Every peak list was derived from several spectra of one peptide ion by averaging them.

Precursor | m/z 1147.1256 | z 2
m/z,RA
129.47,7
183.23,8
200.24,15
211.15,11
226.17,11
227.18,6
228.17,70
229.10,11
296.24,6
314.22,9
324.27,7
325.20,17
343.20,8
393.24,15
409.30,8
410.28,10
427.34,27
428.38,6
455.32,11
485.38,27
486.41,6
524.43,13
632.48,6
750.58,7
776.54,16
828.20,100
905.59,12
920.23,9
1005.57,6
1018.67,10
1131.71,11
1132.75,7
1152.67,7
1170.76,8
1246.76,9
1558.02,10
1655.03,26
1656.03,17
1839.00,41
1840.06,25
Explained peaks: 485.38 is y4; 632.48 is y5; 776.54 is y7; 905.59 is y8; 1018.67 is y9; 1131.71 is y10; 1246.76 is y11; 1558.02 is y14; 1655.03 is y15; 828.20 is y15^2+; 1839.00 is y17; 920.23 is y17^2+; 228.17 is b2; 455.32 is b4; 211.15 is b2-NH3; 324.27 is b3-H2O; 325.20 is b3-NH3; 200.24 is a2; 314.22 is a3; 427.34 is a4; 524.43 is a5; 486.41 is y4 isotope; 1132.75 is y10 isotope; 1656.03 is y15 isotope; 1840.06 is y17 isotope
Sequences that fit:
- LNNIPSPPTLDLLEGSFPQLK, probability 99%
Modifications: none
Explained intensity: 80%
Order not shown by the fragments: L1-N2, N3-I4, P5-S6, P8-L10, G15-S16, P18-K21

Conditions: Organism(s): Zea mays. Precursor fragmentation: HCD. Fragment m/z values are accurate only to about 0.5.